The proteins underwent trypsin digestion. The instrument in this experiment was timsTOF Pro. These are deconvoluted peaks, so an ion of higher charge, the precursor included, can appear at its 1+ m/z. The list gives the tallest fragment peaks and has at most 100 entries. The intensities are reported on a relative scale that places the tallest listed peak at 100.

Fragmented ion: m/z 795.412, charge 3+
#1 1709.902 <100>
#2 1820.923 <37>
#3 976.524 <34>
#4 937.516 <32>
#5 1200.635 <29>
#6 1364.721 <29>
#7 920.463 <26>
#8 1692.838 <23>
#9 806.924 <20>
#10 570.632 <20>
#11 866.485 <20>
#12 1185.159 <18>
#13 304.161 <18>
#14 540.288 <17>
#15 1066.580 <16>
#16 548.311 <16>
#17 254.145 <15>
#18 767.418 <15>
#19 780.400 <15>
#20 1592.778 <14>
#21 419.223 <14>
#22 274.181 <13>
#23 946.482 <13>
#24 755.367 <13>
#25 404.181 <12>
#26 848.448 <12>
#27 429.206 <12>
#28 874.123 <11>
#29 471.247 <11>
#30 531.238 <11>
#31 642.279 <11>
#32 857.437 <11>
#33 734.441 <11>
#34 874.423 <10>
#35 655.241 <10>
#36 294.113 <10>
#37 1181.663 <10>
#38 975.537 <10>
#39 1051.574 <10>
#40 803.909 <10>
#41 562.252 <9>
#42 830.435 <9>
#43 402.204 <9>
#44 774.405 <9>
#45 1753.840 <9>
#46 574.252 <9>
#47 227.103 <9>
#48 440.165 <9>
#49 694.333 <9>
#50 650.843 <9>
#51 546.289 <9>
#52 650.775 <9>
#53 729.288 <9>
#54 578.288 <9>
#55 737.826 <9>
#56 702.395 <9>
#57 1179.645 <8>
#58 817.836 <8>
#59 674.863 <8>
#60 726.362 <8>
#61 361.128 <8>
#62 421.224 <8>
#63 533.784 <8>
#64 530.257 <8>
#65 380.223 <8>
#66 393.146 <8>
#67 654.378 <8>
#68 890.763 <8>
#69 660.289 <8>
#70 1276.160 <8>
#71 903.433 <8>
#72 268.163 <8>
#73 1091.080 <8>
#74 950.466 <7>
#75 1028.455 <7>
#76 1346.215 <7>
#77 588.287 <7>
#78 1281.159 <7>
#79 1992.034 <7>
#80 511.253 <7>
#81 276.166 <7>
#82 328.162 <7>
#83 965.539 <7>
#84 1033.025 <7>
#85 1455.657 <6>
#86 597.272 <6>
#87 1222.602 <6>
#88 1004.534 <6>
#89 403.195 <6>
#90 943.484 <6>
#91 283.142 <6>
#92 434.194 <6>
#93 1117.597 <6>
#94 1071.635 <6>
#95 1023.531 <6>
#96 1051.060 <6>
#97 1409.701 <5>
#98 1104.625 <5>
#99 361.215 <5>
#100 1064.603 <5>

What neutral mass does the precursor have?
2383.214 Da = 3 × (m/z − 1.00728).

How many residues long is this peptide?
Length: 21 residues.

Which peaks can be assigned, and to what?
540.288 -> y4 | 767.418 -> y6 | 866.485 -> y7 | 937.516 -> y8 | 1066.580 -> y9 | 533.784 -> y9²⁺ | 1179.645 -> y10 | 1364.721 -> y12 | 806.924 -> y14²⁺ | 1709.902 -> y15 | 976.524 -> y17²⁺ | 304.161 -> b3 | 546.289 -> b5 | 1692.838 -> y15-NH3 | 1820.923 -> y16-H2O | 276.166 -> a3 | 403.195 -> int PTFG | 471.247 -> int VEIE

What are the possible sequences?
GFVEIEPTFGQLEAVNLHEVR
Conf.: 0.99